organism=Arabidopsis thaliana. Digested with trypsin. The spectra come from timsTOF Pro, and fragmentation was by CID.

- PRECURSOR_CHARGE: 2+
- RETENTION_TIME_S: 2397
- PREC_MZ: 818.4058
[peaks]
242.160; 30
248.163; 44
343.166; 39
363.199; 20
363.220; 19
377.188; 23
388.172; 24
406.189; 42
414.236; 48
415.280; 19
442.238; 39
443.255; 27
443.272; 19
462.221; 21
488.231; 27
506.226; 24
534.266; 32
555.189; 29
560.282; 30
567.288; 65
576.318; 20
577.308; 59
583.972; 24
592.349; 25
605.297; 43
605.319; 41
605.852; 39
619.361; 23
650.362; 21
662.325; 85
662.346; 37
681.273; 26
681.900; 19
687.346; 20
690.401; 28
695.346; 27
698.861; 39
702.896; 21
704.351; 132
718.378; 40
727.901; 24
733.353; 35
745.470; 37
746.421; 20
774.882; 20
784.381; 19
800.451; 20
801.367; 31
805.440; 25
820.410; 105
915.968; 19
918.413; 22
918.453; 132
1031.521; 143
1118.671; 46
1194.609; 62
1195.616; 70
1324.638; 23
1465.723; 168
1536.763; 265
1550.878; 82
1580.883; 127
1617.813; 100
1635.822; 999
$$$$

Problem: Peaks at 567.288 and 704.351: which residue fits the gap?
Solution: The gap equals 137.063 and corresponds to histidine (H), which has a residue mass of 137.059.

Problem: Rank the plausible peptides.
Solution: VAAAEYIVDHGFDTK
Chance of being right: 99%

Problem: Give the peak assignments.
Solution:
248.163: y2
343.166: int AAAE
363.199: y3
442.238: b5
567.288: y5
577.308: a6
605.297: b6
662.325: y11^2
704.351: y6
718.378: b7
733.353: y13^2
801.367: y7-H2O
918.453: y8
1031.521: y9
1194.609: y10
1195.616: y10+i
1465.723: y13
1536.763: y14
1635.822: parent

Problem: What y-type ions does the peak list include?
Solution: y2, y3, y5, y6, y8, y9, y10, y11, y13 and y14.

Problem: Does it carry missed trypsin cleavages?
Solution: The peptide contains none.